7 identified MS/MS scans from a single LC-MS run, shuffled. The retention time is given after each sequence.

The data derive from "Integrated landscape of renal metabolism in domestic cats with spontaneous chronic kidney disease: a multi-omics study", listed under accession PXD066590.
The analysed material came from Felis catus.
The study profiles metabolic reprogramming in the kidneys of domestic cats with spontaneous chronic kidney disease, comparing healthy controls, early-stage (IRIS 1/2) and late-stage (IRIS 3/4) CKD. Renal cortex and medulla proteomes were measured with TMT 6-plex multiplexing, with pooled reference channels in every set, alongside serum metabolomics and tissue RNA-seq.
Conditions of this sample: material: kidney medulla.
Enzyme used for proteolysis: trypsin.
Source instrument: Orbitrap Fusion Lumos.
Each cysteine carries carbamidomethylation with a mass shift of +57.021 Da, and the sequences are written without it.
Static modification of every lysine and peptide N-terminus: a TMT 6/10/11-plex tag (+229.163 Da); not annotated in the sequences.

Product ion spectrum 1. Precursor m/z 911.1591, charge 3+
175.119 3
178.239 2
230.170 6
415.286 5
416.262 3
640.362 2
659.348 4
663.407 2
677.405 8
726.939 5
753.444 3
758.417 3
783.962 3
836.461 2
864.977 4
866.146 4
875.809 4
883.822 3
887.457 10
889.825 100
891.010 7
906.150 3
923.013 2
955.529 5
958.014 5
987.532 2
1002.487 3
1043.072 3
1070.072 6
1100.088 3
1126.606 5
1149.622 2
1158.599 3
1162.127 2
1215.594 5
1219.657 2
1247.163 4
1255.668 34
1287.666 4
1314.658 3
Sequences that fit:
- GM[+15.9949]VNGLWGKVNVDEVGGEALGR (confidence 99%)
Explained peaks:
| m/z | ion |
|---|---|
| 175.119 | y1 |
| 230.170 | intact tag |
| 416.262 | y4 |
| 640.362 | b5-64 |
| 659.348 | y7 |
| 753.444 | b6-64 |
| 758.417 | y8 |
| 836.461 | y14(2+) |
| 864.977 | y15(2+) |
| 887.457 | y9 |
| 889.825 | precursor-64(3+) |
| 923.013 | b13(2+) |
| 958.014 | y16(2+) |
| 987.532 | b14(2+) |
| 1002.487 | y10 |
| 1043.072 | y18(2+) |
| 1100.088 | y19(2+) |
| 1149.622 | y20(2+) |
| 1158.599 | b18(2+) |
| 1215.594 | y12 |
| 1314.658 | y13 |
tR = 123.2 min

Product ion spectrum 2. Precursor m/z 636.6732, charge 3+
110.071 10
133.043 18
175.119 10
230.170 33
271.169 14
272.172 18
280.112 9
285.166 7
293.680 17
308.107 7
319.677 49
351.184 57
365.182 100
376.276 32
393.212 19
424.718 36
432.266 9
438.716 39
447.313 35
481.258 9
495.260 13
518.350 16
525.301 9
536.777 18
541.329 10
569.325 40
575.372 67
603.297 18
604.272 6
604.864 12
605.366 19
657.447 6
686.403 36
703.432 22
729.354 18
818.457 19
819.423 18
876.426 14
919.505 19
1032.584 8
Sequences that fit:
- TTHCFLTDQGAAK (confidence 99%)
Explained peaks:
| m/z | ion |
|---|---|
| 110.071 | imm. H |
| 133.043 | imm. C(cam) |
| 230.170 | intact tag |
| 280.112 | internal-CF-28 |
| 285.166 | b3(2+) |
| 308.107 | internal-CF |
| 365.182 | b4(2+) |
| 376.276 | y1 |
| 432.266 | b2 |
| 438.716 | b5(2+) |
| 447.313 | y2 |
| 495.260 | b6(2+) |
| 518.350 | y3 |
| 536.777 | b7-18(2+) |
| 541.329 | a3 |
| 569.325 | b3 |
| 575.372 | y4 |
| 603.297 | b8(2+) |
| 686.403 | y5-17 |
| 703.432 | y5 |
| 729.354 | b4 |
| 818.457 | y6 |
| 876.426 | b5 |
| 919.505 | y7 |
| 1032.584 | y8 |
tR = 32.0 min

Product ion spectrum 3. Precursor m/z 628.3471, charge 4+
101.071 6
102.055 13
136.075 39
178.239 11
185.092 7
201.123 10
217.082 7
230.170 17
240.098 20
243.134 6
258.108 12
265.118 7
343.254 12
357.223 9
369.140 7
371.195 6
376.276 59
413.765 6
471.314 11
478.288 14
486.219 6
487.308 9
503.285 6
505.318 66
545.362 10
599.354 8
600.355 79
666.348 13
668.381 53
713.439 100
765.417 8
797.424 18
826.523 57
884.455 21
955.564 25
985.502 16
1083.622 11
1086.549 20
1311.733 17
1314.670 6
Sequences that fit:
- IQEIIEQLDITTSEYEK (confidence 99%)
Explained peaks:
| m/z | ion |
|---|---|
| 101.071 | imm. Q |
| 102.055 | imm. E |
| 136.075 | imm. Y |
| 217.082 | internal-SE |
| 230.170 | intact tag |
| 240.098 | internal-QE-18 |
| 243.134 | internal-EI |
| 258.108 | internal-QE |
| 343.254 | b1 |
| 371.195 | internal-QEI |
| 376.276 | y1 |
| 471.314 | b2 |
| 486.219 | internal-EQLD |
| 487.308 | y2-18 |
| 505.318 | y2 |
| 600.355 | b3 |
| 668.381 | y3 |
| 713.439 | b4 |
| 797.424 | y4 |
| 826.523 | b5 |
| 884.455 | y5 |
| 955.564 | b6 |
| 985.502 | y6 |
| 1083.622 | b7 |
| 1086.549 | y7 |
| 1311.733 | b9 |
| 1314.670 | y9 |
tR = 158.7 min

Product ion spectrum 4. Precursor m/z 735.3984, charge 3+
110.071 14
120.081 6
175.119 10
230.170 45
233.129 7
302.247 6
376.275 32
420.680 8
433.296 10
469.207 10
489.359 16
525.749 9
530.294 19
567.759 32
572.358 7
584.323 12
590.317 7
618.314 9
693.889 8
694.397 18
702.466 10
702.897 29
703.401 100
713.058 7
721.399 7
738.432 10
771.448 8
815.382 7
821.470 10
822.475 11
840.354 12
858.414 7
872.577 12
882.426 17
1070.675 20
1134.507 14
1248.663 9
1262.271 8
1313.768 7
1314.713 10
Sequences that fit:
- ECVYTHDPTGLNVLK (confidence 99%)
Explained peaks:
| m/z | ion |
|---|---|
| 110.071 | imm. H |
| 230.170 | intact tag |
| 376.275 | y1 |
| 489.359 | y2 |
| 567.759 | b7(2+) |
| 590.317 | a3 |
| 618.314 | b3 |
| 702.466 | y4 |
| 703.401 | y11-18(2+) |
| 858.414 | b13(2+) |
| 872.577 | y6 |
| 882.426 | b5 |
| 1070.675 | y8 |
| 1134.507 | b7 |
tR = 88.8 min

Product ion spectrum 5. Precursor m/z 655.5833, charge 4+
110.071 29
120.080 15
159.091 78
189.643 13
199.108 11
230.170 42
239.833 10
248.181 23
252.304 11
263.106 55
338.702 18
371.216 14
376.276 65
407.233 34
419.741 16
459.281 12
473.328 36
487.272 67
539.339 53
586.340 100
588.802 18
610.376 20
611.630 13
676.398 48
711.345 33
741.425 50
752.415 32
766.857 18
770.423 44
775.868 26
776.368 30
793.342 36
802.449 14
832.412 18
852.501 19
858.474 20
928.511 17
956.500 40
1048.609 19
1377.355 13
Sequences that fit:
- QEVPSWLENMAYEHHYK (confidence 99%)
Explained peaks:
| m/z | ion |
|---|---|
| 110.071 | imm. H |
| 159.091 | imm. W |
| 230.170 | intact tag |
| 338.702 | y3(2+) |
| 376.276 | y1 |
| 407.233 | y4(2+) |
| 459.281 | a2 |
| 487.272 | b2 |
| 539.339 | y2 |
| 586.340 | b3 |
| 588.802 | y7(2+) |
| 676.398 | y3 |
| 711.345 | y9(2+) |
| 752.415 | b5-18 |
| 766.857 | y10-18(2+) |
| 770.423 | b5 |
| 775.868 | y10(2+) |
| 776.368 | y10(2+) M+1 |
| 832.412 | y11(2+) |
| 928.511 | a6 |
| 956.500 | b6 |
tR = 113.8 min

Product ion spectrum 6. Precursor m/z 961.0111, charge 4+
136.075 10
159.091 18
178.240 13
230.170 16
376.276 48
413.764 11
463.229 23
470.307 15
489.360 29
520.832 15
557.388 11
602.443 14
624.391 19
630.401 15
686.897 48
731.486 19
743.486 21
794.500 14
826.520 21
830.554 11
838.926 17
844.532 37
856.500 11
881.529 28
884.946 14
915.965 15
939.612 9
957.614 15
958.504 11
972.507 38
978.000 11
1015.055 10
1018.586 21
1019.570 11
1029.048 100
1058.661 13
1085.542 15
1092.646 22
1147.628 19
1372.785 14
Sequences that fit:
- VLSTLTITENAWLSQSVFTCNVEHSGLTFK (confidence 99%)
Explained peaks:
| m/z | ion |
|---|---|
| 159.091 | imm. W |
| 230.170 | intact tag |
| 376.276 | y1 |
| 624.391 | y3 |
| 630.401 | b4 |
| 743.486 | b5 |
| 794.500 | y5 |
| 826.520 | b6-18 |
| 844.532 | b6 |
| 881.529 | y6 |
| 884.946 | y13(2+) |
| 939.612 | b7-18 |
| 957.614 | b7 |
| 978.000 | y15(2+) |
| 1018.586 | y7 |
| 1058.661 | b8 |
| 1085.542 | y17(2+) |
| 1147.628 | y8 |
| 1372.785 | b11 |
Likely also present: LTISPDYAYGATGHPGIIPPNATLVFDVELLK/4 at m/z 961.04, with y2 489.360, b3 557.388, y3 602.443, y4 731.486, y5 830.554, b6 856.500, y7 1092.646
tR = 157.1 min

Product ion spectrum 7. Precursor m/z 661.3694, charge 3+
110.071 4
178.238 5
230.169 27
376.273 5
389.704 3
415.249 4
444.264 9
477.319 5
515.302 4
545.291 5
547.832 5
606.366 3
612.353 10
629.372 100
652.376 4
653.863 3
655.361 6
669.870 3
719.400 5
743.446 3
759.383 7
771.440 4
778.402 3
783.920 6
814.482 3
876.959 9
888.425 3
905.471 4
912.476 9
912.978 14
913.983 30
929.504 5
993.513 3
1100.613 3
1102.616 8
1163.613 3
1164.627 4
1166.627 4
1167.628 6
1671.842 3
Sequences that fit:
- WEVDEMKETK (confidence 99%)
Explained peaks:
| m/z | ion |
|---|---|
| 230.169 | intact tag |
| 376.273 | y1 |
| 477.319 | y2 |
| 545.291 | b2 |
| 547.832 | y5(2+) |
| 606.366 | y3 |
| 612.353 | y6(2+) |
| 655.361 | precursor-18(3+) |
| 669.870 | y7(2+) |
| 719.400 | y8(2+) |
| 759.383 | b4 |
| 783.920 | y9(2+) |
| 888.425 | b5 |
tR = 78.7 min